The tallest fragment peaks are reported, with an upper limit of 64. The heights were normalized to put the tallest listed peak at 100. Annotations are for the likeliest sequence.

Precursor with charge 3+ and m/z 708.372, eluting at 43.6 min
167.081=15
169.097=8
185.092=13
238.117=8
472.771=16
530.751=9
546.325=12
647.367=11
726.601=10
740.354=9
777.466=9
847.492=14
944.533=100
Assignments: [(546.33, "y6"), (647.37, "y7"), (847.49, "y9"), (944.53, "y10"), (472.77, "y10++"), (169.10, "b2"), (740.35, "b8"), (167.08, "internal-SP-H2O"), (185.09, "internal-SP")]
Sequence: PAVSNSPSPSPSAPSLTTGLGAK
Conf.: probable, 90%
Modifications: none; Elemental formula: C91H151N25O33; Explained intensity: 85%; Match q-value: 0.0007; Source protein: Protein SCP160 (SCP160, P06105); Protein positions: 80-102; Taxon: Saccharomyces cerevisiae; Precursor neutral mass: 2122.094 Da; Order not fixed by the main ion series: P1-A2, V3-S8, P9-A13, S15-L16, T18-K23

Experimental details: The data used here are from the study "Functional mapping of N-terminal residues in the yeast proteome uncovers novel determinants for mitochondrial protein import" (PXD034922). Species of origin: Saccharomyces cerevisiae. The proteins had been digested by trypsin. The fragmentation method was HCD, and the measurements were made on Q Exactive.